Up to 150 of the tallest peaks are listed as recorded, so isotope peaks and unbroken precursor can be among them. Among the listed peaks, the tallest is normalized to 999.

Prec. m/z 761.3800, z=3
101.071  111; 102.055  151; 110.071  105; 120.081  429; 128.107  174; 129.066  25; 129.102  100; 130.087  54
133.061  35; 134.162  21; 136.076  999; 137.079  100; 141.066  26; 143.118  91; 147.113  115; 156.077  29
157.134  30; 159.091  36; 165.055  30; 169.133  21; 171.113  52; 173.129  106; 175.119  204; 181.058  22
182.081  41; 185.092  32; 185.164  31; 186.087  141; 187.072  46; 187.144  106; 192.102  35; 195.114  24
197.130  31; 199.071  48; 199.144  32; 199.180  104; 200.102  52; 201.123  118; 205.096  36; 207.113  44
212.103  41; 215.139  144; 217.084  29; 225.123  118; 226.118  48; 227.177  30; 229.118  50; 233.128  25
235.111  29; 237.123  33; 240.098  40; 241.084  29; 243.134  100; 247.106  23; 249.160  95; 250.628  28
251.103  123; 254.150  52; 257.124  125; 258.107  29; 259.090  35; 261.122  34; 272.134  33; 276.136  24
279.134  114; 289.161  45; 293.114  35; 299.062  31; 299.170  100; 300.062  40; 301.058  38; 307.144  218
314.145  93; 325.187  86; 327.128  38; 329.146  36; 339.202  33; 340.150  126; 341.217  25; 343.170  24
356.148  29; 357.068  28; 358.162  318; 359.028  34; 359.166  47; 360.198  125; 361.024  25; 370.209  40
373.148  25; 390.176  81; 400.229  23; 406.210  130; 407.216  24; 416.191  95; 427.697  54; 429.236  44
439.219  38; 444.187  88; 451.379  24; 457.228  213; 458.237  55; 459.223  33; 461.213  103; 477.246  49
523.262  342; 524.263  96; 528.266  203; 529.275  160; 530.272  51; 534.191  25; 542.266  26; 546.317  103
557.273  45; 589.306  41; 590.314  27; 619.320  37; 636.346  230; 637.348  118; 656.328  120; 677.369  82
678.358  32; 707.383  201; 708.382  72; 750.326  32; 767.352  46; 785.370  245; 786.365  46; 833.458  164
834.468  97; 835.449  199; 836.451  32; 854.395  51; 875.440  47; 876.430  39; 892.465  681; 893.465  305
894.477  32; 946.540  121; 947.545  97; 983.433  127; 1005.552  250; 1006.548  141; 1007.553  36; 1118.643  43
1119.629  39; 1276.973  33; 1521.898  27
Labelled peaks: 136.076 [imm. Y], 892.465 [y8], 523.262 [y4], 358.162 [b3], 893.465 [y8 iso1], 1005.552 [y9], 785.370 [b7], 636.346 [y5], 457.228 [b4], 175.119 [y1], 528.266 [b5], 707.383 [y6], 835.449 [y7], 128.107 [a1], 102.055 [imm. E], 215.139 [a2], 186.087 [int. GQ], 1006.548 [y9 iso1], 983.433 [b9-H2O], 340.150 [b3-H2O], 360.198 [y3], 257.124 [int. GQA], 656.328 [b6], 637.348 [y5 iso1], 225.123 [b2-H2O], 101.071 [imm. Q], 199.180 [int. LI-CO], 243.134 [b2], 299.170 [int. VAQ], 137.079 [imm. Y iso1], 524.263 [y4 iso1], 143.118 [int. VA-CO], 708.382 [y6 iso1], 200.102 [int. AQ], 171.113 [int. VA], 854.395 [b8-H2O], 199.071 [int. ES-H2O], 359.166 [b3 iso1], 875.440 [y8-NH3], 767.352 [b7-H2O], 289.161 [y2], 429.236 [a4], 1118.643 [y10], 240.098 [int. QE-H2O], 370.209 [int. IGQA], 439.219 [b4-H2O], 619.320 [y5-NH3], 329.146 [int. AQE], 1007.553 [y9 iso2], 293.114 [int. EY], 272.134 [y2-NH3], 836.451 [y7 iso1], 227.177 [int. LI], 258.107 [int. QE], 217.084 [int. ES], 343.170 [y3-NH3]
Best candidate: [Acetyl]-LSDVAQESEYLIGQALYANR, probability 0.99
Theoretical neutral mass: 2281.1226 Da; Precursor mass error: -2.0 ppm; Share of listed intensity explained: 59%; Source protein: Dynein regulatory complex subunit 5 (TCTE1, Q5JU00); Location: 455-474; Species: Homo sapiens; Measured neutral mass: 2281.118 Da

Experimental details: The sample is from Homo sapiens. Sample details: material: ejaculated spermatozoa. Proteins were proteolysed with trypsin. The data were collected using HCD fragmentation.